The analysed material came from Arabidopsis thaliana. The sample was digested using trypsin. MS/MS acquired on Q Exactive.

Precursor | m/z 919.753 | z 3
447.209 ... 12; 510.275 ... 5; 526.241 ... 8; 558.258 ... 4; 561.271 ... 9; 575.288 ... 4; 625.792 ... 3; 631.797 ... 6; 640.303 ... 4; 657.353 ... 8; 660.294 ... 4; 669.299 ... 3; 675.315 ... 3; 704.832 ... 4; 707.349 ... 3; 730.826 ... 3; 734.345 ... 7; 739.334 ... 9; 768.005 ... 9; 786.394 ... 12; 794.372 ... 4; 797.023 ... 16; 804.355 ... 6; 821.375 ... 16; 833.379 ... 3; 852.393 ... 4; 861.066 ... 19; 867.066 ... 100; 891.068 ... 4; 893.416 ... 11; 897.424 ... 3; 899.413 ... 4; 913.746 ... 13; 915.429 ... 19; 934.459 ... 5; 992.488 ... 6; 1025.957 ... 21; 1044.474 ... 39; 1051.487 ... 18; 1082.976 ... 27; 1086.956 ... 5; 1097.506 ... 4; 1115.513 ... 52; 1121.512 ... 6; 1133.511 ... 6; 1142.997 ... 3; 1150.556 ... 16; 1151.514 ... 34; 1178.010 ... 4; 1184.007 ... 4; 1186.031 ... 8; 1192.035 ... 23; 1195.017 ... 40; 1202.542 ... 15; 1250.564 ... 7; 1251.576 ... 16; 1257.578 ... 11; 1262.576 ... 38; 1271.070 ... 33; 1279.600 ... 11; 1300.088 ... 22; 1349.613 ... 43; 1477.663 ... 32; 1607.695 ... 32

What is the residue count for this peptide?
The peptide is 24 residues long.

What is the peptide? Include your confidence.
SAPLSHNSQEVEESFAEEEFRHPT (99%)

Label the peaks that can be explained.
510.275 (y4), 526.241 (b10++), 558.258 (y9++), 575.288 (b6-H2O), 631.797 (y10++), 640.303 (b12++), 657.353 (y5), 675.315 (y11++), 704.832 (b13++), 707.349 (b7), 730.826 (y12-H2O++), 739.334 (b14-H2O++), 786.394 (y6), 794.372 (b8), 804.355 (y13++), 867.066 (y22+++), 897.424 (y7-H2O), 913.746 (precursor-H2O+++), 915.429 (y7), 1025.957 (y17++), 1044.474 (y8), 1051.487 (b10), 1082.976 (y18++), 1097.506 (y9-H2O), 1115.513 (y9), 1133.511 (b11-NH3), 1142.997 (y19-NH3++), 1150.556 (b11), 1151.514 (y19++), 1186.031 (y20-H2O++), 1195.017 (y20++), 1202.542 (b21++), 1251.576 (y21++), 1262.576 (y10), 1271.070 (b22++), 1279.600 (b12), 1300.088 (y22++), 1349.613 (y11), 1477.663 (b14-H2O), 1607.695 (y13)